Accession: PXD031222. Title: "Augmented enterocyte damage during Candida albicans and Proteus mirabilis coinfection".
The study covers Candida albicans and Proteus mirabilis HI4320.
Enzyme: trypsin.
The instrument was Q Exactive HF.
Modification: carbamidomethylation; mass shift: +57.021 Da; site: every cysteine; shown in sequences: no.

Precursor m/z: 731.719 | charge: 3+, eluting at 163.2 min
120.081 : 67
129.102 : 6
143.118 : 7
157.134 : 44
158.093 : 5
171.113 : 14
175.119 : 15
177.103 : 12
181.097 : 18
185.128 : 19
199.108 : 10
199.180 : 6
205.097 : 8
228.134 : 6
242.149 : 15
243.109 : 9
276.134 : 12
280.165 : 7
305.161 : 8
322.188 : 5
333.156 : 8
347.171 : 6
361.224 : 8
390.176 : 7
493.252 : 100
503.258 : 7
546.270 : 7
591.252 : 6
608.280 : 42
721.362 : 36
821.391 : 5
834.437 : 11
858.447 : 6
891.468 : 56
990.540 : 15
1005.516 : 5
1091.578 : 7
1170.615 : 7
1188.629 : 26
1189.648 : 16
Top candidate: AIGFAGVQNFPTVGLIDGNFR, probability 0.99
PTMs: none; Elemental formula: C101H153N27O28; Matched intensity: 90%; Cleavages seen: 13 of 20; Order taken from the database: A1-I2, F4-N9, G18-N19
Peak annotations: y4 at 493.252; Imm-F at 120.081; y8 at 891.468; a2 at 157.134; y5 at 608.280; y6 at 721.362; y11 at 1188.629; b2 at 185.128; int PT-18 at 181.097; y1 at 175.119; y9 at 990.540; b3 at 242.149; int IG at 171.113; int GF-28 at 177.103; int GFA at 276.134; y7 at 834.437; int PT at 199.108; int QN at 243.109; int GFAG at 333.156; y2-17 at 305.161; int GF at 205.097; y11-18 at 1170.615; int QNF at 390.176; int IG-28 at 143.118; y10 at 1091.578; int VQ at 228.134; y5-17 at 591.252; b9 at 858.447; y2 at 322.188; b10 at 1005.516; y1-17 at 158.093